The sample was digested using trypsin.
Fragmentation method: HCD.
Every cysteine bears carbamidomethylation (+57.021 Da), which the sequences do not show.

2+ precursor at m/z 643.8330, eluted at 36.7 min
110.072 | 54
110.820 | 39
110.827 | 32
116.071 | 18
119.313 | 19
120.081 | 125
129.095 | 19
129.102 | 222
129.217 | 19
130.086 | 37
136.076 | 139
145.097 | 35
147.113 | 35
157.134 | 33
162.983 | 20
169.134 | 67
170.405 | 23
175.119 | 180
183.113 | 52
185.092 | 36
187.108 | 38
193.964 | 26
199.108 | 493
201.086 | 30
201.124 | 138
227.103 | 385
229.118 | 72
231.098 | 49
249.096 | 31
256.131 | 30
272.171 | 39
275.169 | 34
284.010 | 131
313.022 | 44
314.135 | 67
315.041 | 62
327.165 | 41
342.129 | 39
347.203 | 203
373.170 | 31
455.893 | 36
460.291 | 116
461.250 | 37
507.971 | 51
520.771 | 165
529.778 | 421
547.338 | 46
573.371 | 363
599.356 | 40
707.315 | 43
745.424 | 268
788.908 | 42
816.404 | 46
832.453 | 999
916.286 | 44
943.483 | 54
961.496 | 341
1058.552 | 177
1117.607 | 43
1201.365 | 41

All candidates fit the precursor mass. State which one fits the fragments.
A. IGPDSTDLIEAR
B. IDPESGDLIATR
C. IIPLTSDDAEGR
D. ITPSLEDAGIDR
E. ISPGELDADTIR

B (IDPESGDLIATR).

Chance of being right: 99%
Fragment matches: y1 = 175.119; int PE-CO = 199.108; a2 = 201.124; int PE = 227.103; b2 = 229.118; int PES = 314.135; int DPE = 342.129; y3 = 347.203; int SGDL = 373.170; y4 = 460.291; y10-H2O++ = 520.771; y10++ = 529.778; y5 = 573.371; y7 = 745.424; y8 = 832.453; y9-H2O = 943.483; y9 = 961.496; y10 = 1058.552